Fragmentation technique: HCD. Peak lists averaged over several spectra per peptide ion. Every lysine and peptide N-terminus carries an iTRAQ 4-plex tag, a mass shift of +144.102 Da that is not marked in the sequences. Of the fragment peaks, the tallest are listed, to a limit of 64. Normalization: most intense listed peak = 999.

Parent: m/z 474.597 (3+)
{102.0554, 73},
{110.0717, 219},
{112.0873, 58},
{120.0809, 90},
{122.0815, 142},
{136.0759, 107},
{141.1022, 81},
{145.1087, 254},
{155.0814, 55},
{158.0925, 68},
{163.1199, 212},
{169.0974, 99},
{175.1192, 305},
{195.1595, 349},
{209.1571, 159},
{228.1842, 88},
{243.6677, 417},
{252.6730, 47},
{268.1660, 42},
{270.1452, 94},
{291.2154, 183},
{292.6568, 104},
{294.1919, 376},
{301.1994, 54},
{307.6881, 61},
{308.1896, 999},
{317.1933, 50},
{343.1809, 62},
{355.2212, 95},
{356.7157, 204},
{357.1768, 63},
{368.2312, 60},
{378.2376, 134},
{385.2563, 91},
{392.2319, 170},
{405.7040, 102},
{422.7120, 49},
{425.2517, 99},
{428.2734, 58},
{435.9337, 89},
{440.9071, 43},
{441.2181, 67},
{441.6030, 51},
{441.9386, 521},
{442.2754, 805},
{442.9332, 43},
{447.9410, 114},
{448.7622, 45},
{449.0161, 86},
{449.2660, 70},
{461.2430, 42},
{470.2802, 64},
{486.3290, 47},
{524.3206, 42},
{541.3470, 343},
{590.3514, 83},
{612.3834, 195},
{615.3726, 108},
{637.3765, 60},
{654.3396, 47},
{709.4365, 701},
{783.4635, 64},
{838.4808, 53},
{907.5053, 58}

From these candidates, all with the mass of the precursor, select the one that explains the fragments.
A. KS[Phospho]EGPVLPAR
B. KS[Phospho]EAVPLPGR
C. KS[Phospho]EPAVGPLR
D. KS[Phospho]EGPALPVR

Pick C, KS[Phospho]EPAVGPLR.

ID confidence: 0.99
Marked peaks: E immonium (102.0554), R-NH3 immonium (112.0873), int PA-CO (141.1022), cleaved tag (145.1087), int GP (155.0814), y1-NH3 (158.0925), int PA (169.0974), y1 (175.1192), b1^2 (209.1571), b2-H3PO4^2 (243.6677), int PAV (268.1660), b2^2 (292.6568), b3-H3PO4^2 (308.1896), y7^2 (355.2212), b4-H3PO4^2 (356.7157), b3^2 (357.1768), y3-NH3 (368.2312), y3 (385.2563), b5-H3PO4^2 (392.2319), b4^2 (405.7040), y4-NH3 (425.2517), b5^2 (441.2181), precursor-H3PO4^3 (441.9386), y4 (442.2754), b7-H3PO4^2 (470.2802), b2-H3PO4 (486.3290), y5-NH3 (524.3206), y5 (541.3470), y6 (612.3834), b3-H3PO4 (615.3726), y7 (709.4365), b5-H3PO4 (783.4635), y8 (838.4808), y9-H3PO4 (907.5053)